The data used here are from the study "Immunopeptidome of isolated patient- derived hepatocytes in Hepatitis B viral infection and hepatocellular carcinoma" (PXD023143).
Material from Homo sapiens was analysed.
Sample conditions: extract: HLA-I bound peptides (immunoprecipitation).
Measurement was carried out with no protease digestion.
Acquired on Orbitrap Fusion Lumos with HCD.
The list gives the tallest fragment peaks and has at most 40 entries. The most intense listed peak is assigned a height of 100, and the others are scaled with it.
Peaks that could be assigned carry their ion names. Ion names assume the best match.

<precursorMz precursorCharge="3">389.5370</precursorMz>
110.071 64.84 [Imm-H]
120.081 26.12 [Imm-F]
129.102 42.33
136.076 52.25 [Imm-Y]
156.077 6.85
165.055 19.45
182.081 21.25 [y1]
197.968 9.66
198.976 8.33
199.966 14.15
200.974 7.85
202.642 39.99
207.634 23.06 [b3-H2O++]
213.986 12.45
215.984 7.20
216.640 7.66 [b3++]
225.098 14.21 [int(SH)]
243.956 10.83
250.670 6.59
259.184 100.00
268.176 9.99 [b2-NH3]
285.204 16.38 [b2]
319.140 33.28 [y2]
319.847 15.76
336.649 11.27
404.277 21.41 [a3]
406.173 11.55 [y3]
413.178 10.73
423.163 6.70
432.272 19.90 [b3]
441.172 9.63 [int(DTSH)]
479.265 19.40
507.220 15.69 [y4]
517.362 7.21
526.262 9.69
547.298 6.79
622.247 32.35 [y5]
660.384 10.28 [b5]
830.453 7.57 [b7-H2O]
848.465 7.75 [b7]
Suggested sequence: RKFLDTSHY 99%
Molecular formula: C53H79N15O15
Calculated monoisotopic mass: 1165.5880 Da
Precursor mass error: +1.0 ppm
Bonds covered: 7 of 8
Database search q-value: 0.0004
From protein: Exocyst complex component 4 (EXOC4, Q96A65)
Order taken from the database: R1-K2